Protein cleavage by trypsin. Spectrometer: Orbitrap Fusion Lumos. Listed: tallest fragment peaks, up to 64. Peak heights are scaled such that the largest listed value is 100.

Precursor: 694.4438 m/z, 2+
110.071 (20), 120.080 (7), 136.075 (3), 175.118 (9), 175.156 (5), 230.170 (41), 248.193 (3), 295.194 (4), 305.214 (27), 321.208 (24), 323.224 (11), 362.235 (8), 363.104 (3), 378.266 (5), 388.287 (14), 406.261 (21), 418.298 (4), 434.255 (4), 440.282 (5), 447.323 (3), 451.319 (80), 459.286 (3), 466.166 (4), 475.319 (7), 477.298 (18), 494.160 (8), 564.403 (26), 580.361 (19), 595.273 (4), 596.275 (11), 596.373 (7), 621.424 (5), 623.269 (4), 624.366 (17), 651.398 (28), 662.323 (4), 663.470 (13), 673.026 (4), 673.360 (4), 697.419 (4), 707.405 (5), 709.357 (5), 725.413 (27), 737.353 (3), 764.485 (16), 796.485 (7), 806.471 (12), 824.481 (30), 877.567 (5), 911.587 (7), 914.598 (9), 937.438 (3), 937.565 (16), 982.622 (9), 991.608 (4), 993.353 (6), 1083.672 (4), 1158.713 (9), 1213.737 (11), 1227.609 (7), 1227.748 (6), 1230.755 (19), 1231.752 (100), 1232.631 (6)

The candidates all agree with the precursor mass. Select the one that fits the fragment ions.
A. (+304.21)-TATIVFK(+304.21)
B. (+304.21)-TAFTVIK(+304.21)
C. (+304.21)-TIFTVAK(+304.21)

B

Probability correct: 99%
Matched peaks:
120.080,immonium F
305.214,whole tag
378.266,a(1)
406.261,b(1)
451.319,y(1)
459.286,b(2)-H2O
477.298,b(2)
564.403,y(2)
596.373,a(3)
624.366,b(3)
663.470,y(3)
697.419,a(4)
707.405,b(4)-H2O
725.413,b(4)
796.485,a(5)
806.471,b(5)-H2O
824.481,b(5)
911.587,y(5)
937.565,b(6)
982.622,y(6)